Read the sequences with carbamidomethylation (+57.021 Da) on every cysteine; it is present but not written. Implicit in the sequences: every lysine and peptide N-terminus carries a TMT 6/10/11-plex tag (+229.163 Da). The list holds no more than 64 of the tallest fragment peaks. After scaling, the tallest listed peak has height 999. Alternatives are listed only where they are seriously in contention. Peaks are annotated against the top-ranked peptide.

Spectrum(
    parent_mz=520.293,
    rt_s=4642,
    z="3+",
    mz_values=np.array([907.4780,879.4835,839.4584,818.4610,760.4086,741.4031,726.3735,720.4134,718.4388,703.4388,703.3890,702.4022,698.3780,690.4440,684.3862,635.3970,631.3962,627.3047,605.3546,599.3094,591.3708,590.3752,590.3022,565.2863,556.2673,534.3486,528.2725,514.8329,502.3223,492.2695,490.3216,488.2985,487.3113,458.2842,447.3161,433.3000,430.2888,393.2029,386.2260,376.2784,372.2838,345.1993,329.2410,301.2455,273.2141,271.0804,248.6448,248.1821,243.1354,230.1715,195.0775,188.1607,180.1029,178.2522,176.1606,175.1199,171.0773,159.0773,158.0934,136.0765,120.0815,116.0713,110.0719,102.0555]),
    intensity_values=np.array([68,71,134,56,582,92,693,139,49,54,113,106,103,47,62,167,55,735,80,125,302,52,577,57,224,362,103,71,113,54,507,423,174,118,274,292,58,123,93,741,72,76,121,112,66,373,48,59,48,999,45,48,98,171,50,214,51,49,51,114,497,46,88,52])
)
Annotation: 376.28 -> y1 | 433.30 -> y2 | 490.32 -> y3 | 591.37 -> y4 | 720.41 -> y5 | 393.20 -> b1 | 556.27 -> b2 | 627.30 -> b3 | 726.37 -> b4 | 839.46 -> b5 | 702.40 -> y5-18 | 703.39 -> y5-17 | 528.27 -> a2 | 599.31 -> a3 | 698.38 -> a4 | 102.06 -> imm E | 136.08 -> imm Y | 230.17 -> whole tag
Plausible peptides:
  M(diox)YAVIETGGK (90%)
Mods: dioxidation on M1 | Monoisotopic mass: 1557.8478 Da | Explained intensity: 48% | Bonds covered: 9 of 9 | Protein: Large ribosomal subunit protein bL21 (rplU, B8FUS3) | Species: Desulfitobacterium hafniense | Neutral mass: 1557.857 Da

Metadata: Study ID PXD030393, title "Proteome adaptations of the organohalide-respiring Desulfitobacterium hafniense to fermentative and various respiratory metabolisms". The sample is from Desulfitobacterium hafniense DCB-2. Sample details: strain: DCB-2; material: cells; extract: OFF-Gel peptide fraction; fraction: 07. Protease: trypsin. The mass spectrometer used was Orbitrap Fusion Lumos, with HCD as the fragmentation method.